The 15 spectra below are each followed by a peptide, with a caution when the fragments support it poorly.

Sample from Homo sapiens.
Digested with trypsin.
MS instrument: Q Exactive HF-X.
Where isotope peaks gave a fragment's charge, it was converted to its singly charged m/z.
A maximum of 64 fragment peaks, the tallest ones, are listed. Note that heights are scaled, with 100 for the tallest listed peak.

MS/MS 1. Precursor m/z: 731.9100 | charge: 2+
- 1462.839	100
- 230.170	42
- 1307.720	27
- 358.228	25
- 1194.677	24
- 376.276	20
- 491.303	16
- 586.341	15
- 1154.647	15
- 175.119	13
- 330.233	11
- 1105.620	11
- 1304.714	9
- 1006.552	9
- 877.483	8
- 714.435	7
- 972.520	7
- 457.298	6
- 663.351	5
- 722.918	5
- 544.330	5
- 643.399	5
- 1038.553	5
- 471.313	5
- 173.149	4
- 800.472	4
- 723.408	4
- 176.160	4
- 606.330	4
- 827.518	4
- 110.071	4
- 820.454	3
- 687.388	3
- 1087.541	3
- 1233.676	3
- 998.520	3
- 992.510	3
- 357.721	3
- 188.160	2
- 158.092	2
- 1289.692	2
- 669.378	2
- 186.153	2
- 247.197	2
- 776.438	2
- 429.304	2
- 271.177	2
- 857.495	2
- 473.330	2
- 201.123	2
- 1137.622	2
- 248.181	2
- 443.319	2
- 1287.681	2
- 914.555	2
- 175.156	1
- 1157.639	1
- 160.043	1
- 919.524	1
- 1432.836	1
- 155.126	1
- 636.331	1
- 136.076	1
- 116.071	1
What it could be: {"(+229.16)-QLDTLGN(+0.98)DK(+229.16)": "99%"}
Precursor mass error: -1.8 ppm
Protein's organism: Homo sapiens
Assignments: 230.170 whole tag | 330.233 a1 | 358.228 b1 | 376.276 y1 | 443.319 a2 | 471.313 b2 | 491.303 y2 | 586.341 b3 | 606.330 y3 | 663.351 y4 | 669.378 b4-H2O | 687.388 b4 | 776.438 y5 | 800.472 b5 | 857.495 b6 | 877.483 y6 | 972.520 b7 | 992.510 y7 | 1087.541 b8

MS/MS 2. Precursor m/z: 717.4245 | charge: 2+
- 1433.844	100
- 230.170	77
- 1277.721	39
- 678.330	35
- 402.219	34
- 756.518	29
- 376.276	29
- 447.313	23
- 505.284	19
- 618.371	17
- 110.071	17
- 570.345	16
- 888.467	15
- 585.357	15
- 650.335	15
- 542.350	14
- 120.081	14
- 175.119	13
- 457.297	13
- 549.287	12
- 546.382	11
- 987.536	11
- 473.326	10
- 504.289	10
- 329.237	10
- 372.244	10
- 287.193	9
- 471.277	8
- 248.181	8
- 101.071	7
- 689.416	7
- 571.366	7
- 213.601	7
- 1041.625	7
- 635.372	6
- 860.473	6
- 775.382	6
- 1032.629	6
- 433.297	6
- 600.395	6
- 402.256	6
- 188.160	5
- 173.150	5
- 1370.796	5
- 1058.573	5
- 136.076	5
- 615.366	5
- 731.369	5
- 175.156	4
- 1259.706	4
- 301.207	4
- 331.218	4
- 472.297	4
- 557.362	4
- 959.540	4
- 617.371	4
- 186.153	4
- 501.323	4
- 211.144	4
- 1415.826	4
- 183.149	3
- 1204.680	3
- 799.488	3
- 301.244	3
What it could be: {"(+229.16)-GDFEPLVAK(+229.16)": "99%"}
Precursor mass error: +0.9 ppm
Protein's organism: Homo sapiens
Assignments: 120.081 imm. F | 230.170 whole tag | 287.193 b1 | 376.276 y1 | 402.219 b2 | 447.313 y2 | 546.382 y3 | 549.287 b3 | 650.335 a4 | 678.330 b4 | 756.518 y5 | 775.382 b5 | 860.473 a6 | 888.467 b6 | 959.540 a7 | 987.536 b7 | 1032.629 y7 | 1058.573 b8 | 1433.844 p

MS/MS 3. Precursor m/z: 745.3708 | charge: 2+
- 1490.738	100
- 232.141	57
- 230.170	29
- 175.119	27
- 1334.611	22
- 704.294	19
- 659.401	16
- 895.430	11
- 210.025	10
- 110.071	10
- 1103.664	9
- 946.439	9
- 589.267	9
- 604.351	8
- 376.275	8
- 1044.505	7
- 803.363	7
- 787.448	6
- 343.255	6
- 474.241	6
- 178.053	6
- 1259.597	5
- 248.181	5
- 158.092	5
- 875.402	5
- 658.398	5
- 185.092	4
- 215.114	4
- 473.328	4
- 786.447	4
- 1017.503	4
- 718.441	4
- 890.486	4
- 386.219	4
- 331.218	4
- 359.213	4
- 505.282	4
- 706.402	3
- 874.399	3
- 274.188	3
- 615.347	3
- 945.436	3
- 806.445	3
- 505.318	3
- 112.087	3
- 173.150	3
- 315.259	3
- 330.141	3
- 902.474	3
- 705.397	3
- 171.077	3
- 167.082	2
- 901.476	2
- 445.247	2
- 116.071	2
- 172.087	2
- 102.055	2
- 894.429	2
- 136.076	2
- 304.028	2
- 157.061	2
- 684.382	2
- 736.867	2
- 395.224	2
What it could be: {"(+229.16)-EDDDVAAVVDGR": "99%"}
Precursor mass error: +0.8 ppm
Protein's organism: Homo sapiens
Assignments: 102.055 imm. E | 112.087 imm. R-NH3 | 158.092 y1-NH3 | 175.119 y1 | 215.114 y2-NH3 | 230.170 whole tag | 232.141 y2 | 330.141 y3-NH3 | 331.218 a1 | 359.213 b1 | 474.241 b2 | 589.267 b3 | 704.294 b4 | 786.447 y8 | 803.363 b5 | 874.399 b6 | 901.476 y9 | 902.474 y9 M+1 | 945.436 b7 | 1044.505 b8

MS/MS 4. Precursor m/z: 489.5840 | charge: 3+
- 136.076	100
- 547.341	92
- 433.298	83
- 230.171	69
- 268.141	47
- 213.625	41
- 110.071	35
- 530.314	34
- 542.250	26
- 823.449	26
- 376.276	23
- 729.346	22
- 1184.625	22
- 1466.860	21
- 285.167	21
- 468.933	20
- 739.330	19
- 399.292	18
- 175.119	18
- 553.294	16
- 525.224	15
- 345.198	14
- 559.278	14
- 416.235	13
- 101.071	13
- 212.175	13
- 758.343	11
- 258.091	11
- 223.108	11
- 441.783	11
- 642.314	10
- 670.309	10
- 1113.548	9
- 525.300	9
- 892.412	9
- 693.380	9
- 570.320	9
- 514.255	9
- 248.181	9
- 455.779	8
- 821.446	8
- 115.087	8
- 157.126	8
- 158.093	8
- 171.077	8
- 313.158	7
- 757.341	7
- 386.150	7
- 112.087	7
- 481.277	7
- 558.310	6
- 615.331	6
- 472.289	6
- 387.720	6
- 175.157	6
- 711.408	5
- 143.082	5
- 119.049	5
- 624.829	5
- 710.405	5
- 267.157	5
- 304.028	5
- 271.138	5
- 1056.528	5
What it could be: {"QRPC(+57.02)QSYNGK(+229.16)": "99%"}
Precursor mass error: +0.2 ppm
Protein's organism: Homo sapiens
Assignments: 101.071 a1 | 112.087 imm. R-NH3 | 136.076 imm. Y | 230.171 whole tag | 258.091 PC(+57.02) internal | 267.157 b2-H2O | 268.141 b2-NH3 | 285.167 b2 | 376.276 y1 | 386.150 PC(+57.02)Q internal | 433.298 y2 | 514.255 a4 | 525.224 b4-NH3 | 530.314 y3-NH3 | 542.250 b4 | 547.341 y3 | 642.314 a5 | 670.309 b5 | 693.380 y4-NH3 | 710.405 y4 | 729.346 a6 | 739.330 b6-H2O | 757.341 b6

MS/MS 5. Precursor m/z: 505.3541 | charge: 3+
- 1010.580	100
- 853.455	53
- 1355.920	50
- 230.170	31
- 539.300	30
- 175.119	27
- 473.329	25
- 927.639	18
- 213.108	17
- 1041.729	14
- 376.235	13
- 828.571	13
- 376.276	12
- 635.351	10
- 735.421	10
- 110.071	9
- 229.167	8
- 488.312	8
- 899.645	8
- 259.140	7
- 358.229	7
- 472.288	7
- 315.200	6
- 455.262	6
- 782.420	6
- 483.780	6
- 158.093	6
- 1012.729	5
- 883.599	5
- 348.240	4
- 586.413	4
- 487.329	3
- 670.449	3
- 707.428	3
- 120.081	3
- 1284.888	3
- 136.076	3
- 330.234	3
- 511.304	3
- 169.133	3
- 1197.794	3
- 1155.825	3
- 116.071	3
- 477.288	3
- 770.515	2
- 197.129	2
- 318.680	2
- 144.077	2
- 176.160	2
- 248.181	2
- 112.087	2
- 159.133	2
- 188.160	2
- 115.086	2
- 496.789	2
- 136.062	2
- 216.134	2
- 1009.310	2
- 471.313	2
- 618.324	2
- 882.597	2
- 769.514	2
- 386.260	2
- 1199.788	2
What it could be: {"(+229.16)-QIK(+229.16)VIPK(+229.16) isolated at M+1": "85%", "another sequence or form": "15%"}
Assignments: 229.167 y4^3 | 230.170 whole tag | 330.234 a1 | 358.229 b1 | 376.276 y1 | 471.313 b2 | 473.329 y2 | 586.413 y3 | 828.571 b3 | 899.645 a4 | 927.639 b4 | 1155.825 y6

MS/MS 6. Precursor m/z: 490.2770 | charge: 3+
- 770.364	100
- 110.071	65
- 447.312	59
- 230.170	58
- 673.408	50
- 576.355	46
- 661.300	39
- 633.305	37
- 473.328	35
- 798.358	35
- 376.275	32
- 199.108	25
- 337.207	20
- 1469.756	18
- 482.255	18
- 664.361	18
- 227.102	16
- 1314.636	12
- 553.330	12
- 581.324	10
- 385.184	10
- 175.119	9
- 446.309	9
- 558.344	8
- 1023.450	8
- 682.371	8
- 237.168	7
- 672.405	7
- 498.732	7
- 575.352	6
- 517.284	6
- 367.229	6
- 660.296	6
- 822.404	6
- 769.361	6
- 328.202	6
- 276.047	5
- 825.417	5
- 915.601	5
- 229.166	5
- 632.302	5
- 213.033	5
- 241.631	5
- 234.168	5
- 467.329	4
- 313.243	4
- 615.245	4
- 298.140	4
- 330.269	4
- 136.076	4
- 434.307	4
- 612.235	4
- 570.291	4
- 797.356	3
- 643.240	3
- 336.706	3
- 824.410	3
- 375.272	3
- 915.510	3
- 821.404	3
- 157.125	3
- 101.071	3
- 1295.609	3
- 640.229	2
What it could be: {"(+229.16)-HDVTAQDPK(+229.16)": "99%"}
Precursor mass error: +0.3 ppm
Protein's organism: Homo sapiens
Assignments: 101.071 imm. Q | 110.071 imm. H | 230.170 whole tag | 237.168 y2^2 | 241.631 b2^2 | 367.229 b1 | 376.275 y1 | 473.328 y2 | 482.255 b2 | 553.330 a3 | 581.324 b3 | 664.361 b4-H2O | 682.371 b4

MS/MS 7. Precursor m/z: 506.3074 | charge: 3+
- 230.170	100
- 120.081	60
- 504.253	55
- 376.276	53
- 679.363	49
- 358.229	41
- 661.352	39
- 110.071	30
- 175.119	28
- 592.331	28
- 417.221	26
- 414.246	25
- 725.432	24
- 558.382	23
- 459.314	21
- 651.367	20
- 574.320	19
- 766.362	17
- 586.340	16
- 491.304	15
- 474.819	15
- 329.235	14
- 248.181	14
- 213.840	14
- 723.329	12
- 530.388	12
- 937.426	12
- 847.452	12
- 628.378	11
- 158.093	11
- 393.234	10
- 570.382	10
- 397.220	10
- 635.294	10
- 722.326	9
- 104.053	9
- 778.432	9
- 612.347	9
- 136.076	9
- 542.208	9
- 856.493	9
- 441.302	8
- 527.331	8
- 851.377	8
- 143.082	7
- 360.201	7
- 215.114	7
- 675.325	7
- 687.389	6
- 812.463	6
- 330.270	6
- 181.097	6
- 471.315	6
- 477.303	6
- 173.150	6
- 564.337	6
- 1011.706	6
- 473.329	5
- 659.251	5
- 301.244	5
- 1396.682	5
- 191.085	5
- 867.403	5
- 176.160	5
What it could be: {"K(+229.16)TVFSPTLPAAR": "95%"}
Precursor mass error: +1.8 ppm
Protein's organism: Homo sapiens
Assignments: 120.081 imm. F | 158.093 y1-NH3 | 175.119 y1 | 230.170 whole tag | 330.270 a1 | 397.220 y4-NH3 | 414.246 y4 | 441.302 b2-H2O | 459.314 b2 | 527.331 y5 | 530.388 a3 | 558.382 b3 | 628.378 y6 | 725.432 y7 | 812.463 y8

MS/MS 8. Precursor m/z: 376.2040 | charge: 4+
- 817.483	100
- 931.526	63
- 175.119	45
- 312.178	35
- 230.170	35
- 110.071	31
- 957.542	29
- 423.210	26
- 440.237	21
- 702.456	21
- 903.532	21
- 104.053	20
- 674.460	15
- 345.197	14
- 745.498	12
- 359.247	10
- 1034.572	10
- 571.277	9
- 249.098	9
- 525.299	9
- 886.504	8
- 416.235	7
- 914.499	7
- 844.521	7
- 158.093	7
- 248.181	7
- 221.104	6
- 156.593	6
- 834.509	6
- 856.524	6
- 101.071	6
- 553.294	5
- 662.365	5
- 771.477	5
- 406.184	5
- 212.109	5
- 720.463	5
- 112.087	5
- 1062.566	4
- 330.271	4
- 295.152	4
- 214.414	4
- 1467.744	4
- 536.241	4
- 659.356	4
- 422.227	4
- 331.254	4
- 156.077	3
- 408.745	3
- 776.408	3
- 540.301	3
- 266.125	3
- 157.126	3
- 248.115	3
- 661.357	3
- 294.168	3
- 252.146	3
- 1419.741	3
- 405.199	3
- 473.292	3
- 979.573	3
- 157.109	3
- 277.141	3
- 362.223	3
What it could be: {"(+229.16)-DK(+229.16)N(+0.98)NMQHR": "60%", "(+229.16)-DK(+229.16)NN(+0.98)MQHR": "35%"}
These differ only in where the modification sits.
Protein's organism: Homo sapiens
Assignments (first sequence): 101.071 imm. Q | 104.053 imm. M | 110.071 imm. H | 112.087 imm. R-NH3 | 156.593 y2^2 | 157.109 y1-H2O | 158.093 y1-NH3 | 175.119 y1 | 212.109 y3-NH3^2 | 230.170 whole tag | 266.125 QH internal | 294.168 y2-H2O | 295.152 y2-NH3 | 312.178 y2 | 345.197 b1 | 422.227 y3-H2O | 423.210 y3-NH3 | 440.237 y3 | 473.292 K(+229.16)N(+0.98) internal | 571.277 y4 | 674.460 a2 | 702.456 b2 | 817.483 b3 | 903.532 a4 | 914.499 b4-NH3 | 931.526 b4 | 1034.572 a5 | 1062.566 b5

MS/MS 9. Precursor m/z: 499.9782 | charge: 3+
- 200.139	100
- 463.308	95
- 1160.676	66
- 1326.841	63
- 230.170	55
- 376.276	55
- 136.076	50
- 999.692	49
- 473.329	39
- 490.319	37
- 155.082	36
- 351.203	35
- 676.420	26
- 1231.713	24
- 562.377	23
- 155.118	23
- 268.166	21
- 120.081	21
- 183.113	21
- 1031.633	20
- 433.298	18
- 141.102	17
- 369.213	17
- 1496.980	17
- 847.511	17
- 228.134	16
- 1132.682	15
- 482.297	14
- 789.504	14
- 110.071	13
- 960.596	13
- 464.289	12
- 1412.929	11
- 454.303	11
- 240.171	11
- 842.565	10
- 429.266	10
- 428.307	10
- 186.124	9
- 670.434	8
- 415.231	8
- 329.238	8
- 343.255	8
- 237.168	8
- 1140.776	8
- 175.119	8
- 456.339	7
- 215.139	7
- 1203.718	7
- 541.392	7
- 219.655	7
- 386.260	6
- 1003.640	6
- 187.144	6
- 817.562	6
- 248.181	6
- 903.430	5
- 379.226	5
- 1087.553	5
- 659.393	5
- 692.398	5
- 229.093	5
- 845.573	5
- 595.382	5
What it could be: {"NIPGITLLNVSK(+229.16)": "99%"}
Precursor mass error: -0.1 ppm
Protein's organism: Homo sapiens
Assignments: 200.139 a2 | 228.134 b2 | 230.170 whole tag | 268.166 IPG internal | 369.213 PGIT internal | 376.276 y1 | 463.308 y2 | 482.297 PGITL internal | 562.377 y3 | 595.382 PGITLL internal | 659.393 y4-NH3 | 676.420 y4 | 692.398 b7-NH3 | 789.504 y5 | 1003.640 y7

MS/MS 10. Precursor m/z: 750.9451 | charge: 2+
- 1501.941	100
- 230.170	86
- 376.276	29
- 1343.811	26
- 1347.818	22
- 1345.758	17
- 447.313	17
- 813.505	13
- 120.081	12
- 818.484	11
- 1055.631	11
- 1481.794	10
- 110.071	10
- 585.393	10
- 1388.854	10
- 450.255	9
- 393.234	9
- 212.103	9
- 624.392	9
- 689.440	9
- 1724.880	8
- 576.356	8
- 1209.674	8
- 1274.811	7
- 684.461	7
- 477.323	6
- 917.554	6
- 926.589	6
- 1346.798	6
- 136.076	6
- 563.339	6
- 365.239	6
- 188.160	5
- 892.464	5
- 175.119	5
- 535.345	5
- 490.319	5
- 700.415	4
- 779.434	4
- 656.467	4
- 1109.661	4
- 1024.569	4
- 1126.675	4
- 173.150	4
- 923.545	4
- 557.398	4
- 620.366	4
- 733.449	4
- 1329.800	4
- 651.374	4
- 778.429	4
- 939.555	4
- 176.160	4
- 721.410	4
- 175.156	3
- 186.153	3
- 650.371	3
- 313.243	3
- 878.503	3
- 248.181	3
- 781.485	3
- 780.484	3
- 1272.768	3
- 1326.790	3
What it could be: {"(+229.16)-YGLSAGVFTK(+229.16)": "99%"}
Precursor mass error: +0.2 ppm
Protein's organism: Homo sapiens
Assignments: 120.081 imm. F | 136.076 imm. Y | 230.170 whole tag | 365.239 a1 | 376.276 y1 | 393.234 b1 | 450.255 b2 | 477.323 y2 | 535.345 a3 | 563.339 b3 | 624.392 y3 | 650.371 b4 | 721.410 b5 | 778.429 b6 | 780.484 y5 | 1024.569 b8

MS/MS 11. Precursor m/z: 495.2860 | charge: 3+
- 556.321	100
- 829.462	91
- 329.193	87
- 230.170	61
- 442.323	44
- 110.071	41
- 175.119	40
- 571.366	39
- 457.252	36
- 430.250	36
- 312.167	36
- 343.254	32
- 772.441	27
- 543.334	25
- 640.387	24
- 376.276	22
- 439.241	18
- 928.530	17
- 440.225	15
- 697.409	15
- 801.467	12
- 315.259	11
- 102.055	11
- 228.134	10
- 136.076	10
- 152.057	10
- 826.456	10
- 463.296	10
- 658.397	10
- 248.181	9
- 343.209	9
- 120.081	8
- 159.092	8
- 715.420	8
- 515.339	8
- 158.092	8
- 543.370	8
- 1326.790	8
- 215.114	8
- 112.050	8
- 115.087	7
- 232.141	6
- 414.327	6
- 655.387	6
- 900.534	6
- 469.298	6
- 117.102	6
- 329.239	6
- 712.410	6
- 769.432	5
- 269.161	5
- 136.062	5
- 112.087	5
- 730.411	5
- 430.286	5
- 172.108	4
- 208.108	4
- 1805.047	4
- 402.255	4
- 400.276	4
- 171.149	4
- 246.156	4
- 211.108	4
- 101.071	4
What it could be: {"(+229.16)-LVESGGGVVQPGR": "99%"}
Precursor mass error: +0.3 ppm
Assignments: 101.071 imm. Q | 102.055 imm. E | 112.087 imm. R-NH3 | 158.092 y1-NH3 | 175.119 y1 | 215.114 y2-NH3 | 228.134 VQ internal | 230.170 whole tag | 232.141 y2 | 312.167 y3-NH3 | 315.259 a1 | 329.193 y3 | 343.254 b1 | 414.327 a2 | 439.241 y4-H2O | 440.225 y4-NH3 | 442.323 b2 | 457.252 y4 | 543.370 a3 | 556.321 y5 | 571.366 b3 | 640.387 b4-H2O | 655.387 y6 | 658.397 b4 | 697.409 b5-H2O | 712.410 y7 | 715.420 b5 | 769.432 y8 | 772.441 b6 | 801.467 a7 | 826.456 y9 | 829.462 b7 | 900.534 a8 | 928.530 b8

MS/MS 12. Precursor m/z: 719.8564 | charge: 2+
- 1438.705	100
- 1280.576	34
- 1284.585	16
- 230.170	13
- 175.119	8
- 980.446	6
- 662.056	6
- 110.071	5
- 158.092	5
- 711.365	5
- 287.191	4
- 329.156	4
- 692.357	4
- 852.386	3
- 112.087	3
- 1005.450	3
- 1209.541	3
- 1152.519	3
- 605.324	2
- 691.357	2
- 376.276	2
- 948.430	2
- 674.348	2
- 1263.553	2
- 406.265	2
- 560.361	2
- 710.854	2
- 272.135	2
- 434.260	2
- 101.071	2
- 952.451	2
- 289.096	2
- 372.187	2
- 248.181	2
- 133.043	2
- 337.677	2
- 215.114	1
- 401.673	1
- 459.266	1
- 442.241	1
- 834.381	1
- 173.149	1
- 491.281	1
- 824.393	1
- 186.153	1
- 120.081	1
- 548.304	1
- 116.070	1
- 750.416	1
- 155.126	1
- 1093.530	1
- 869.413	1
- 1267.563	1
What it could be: {"(+229.16)-GFGGGSC(+57.02)QLGGGR": "99%"}
Precursor mass error: -0.2 ppm
Protein's organism: Homo sapiens
Assignments: 101.071 imm. Q | 112.087 imm. R-NH3 | 120.081 imm. F | 133.043 imm. C(cam) | 158.092 y1-NH3 | 175.119 y1 | 215.114 y2-NH3 | 230.170 whole tag | 272.135 y3-NH3 | 287.191 b1 | 329.156 y4-NH3 | 406.265 a2 | 434.260 b2 | 442.241 y5-NH3 | 459.266 y5 | 491.281 b3 | 548.304 b4 | 605.324 b5 | 674.348 b6-H2O | 692.357 b6 | 710.854 p-H2O^2 | 824.393 a7 | 834.381 y8 | 852.386 b7 | 948.430 y10 | 952.451 a8 | 980.446 b8 | 1005.450 y11 | 1093.530 b9 | 1152.519 y12 | 1438.705 p

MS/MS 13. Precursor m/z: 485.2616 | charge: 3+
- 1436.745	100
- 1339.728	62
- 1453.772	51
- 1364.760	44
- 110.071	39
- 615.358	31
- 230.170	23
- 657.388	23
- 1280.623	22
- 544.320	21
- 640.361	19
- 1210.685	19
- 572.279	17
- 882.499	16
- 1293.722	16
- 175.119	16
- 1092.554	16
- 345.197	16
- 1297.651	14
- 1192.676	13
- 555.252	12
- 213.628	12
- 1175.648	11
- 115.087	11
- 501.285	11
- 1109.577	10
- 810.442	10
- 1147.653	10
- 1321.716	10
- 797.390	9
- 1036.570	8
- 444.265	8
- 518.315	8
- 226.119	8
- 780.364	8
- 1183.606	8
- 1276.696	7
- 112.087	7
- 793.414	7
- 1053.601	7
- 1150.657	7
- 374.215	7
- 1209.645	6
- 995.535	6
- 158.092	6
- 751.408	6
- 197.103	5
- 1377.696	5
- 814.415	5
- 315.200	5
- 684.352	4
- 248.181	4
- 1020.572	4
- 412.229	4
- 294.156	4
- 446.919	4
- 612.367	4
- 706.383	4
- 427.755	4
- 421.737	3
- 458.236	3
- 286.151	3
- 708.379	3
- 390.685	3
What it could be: {"(+229.16)-DVGRPQPGREN": "99%"}
Precursor mass error: -0.5 ppm
Protein's organism: Homo sapiens
Assignments: 112.087 imm. R-NH3 | 230.170 whole tag | 345.197 b1 | 390.685 y7-NH3^2 | 444.265 b2 | 501.285 b3 | 555.252 y5-NH3 | 572.279 y5 | 640.361 b4-NH3 | 657.388 b4 | 780.364 y7-NH3 | 797.390 y7 | 882.499 b6 | 1036.570 b8 | 1092.554 y10-NH3 | 1109.577 y10 | 1175.648 b9-NH3 | 1192.676 b9 | 1293.722 a10 | 1321.716 b10 | 1453.772 p

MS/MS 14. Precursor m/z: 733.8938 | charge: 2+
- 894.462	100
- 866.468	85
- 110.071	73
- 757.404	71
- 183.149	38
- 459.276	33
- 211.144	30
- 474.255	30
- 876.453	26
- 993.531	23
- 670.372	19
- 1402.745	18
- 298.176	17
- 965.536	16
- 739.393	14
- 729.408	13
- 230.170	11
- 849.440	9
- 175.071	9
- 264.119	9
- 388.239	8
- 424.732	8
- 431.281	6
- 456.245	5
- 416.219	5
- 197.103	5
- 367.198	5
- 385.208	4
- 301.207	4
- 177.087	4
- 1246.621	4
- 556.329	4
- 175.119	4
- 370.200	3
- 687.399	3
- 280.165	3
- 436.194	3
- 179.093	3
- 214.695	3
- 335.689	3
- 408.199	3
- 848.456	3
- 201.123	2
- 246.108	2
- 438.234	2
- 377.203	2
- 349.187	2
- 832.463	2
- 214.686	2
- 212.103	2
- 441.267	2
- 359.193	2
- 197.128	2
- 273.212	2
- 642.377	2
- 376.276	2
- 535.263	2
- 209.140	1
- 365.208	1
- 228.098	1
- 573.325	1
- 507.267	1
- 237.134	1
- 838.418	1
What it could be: {"(+229.16)-ASAPNSHVPLSSA": "99%"}
Precursor mass error: +0.2 ppm
Protein's organism: Homo sapiens
Assignments: 110.071 imm. H | 175.071 SS internal | 177.087 y2 | 183.149 PL-CO internal | 197.128 VP internal | 201.123 LS internal | 209.140 HV-CO internal | 211.144 PL internal | 212.103 PN internal | 230.170 whole tag | 237.134 HV internal | 246.108 y3-H2O | 264.119 y3 | 273.212 a1 | 280.165 PLS-H2O internal | 298.176 PLS internal | 301.207 b1 | 359.193 y4-H2O | 377.203 y4 | 385.208 PLSS internal | 388.239 b2 | 431.281 a3 | 436.194 PNSH internal | 441.267 b3-H2O | 456.245 y5-H2O | 459.276 b3 | 474.255 y5 | 535.263 PNSHV internal | 556.329 b4 | 573.325 y6 | 642.377 a5 | 670.372 b5 | 729.408 a6 | 739.393 b6-H2O | 757.404 b6 | 866.468 a7 | 876.453 b7-H2O | 894.462 b7 | 965.536 a8 | 993.531 b8

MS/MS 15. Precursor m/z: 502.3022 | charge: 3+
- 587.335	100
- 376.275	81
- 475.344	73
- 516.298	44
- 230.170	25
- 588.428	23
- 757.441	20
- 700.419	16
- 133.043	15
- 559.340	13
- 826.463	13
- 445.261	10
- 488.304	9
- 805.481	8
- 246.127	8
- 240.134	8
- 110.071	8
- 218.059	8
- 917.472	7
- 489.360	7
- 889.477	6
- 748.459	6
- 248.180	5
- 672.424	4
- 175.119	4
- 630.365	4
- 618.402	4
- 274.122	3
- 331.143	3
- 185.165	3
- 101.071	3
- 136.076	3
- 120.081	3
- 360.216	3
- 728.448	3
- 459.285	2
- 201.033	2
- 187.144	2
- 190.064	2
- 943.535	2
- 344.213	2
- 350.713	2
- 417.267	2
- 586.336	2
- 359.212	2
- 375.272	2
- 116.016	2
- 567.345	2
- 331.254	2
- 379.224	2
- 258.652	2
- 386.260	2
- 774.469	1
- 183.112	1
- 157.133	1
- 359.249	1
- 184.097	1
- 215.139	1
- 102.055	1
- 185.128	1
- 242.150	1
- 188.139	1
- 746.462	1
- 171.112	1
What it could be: {"(+229.16)-GGTAALGC(+57.02)LVK(+229.16)": "99%"}
Precursor mass error: -0.1 ppm
Assignments: 133.043 imm. C(cam) | 157.133 AL-CO internal | 171.112 LG internal | 185.128 AL internal | 190.064 GC(+57.02)-CO internal | 218.059 GC(+57.02) internal | 230.170 whole tag | 242.150 ALG internal | 246.127 C(+57.02)L-CO internal | 274.122 C(+57.02)L internal | 331.143 LGC(+57.02) internal | 344.213 b2 | 359.249 y1-NH3 | 376.275 y1 | 417.267 a3 | 445.261 b3 | 475.344 y2 | 488.304 a4 | 516.298 b4 | 559.340 a5 | 587.335 b5 | 588.428 y3 | 672.424 a6 | 700.419 b6 | 748.459 y4 | 757.441 b7 | 805.481 y5 | 889.477 a8 | 917.472 b8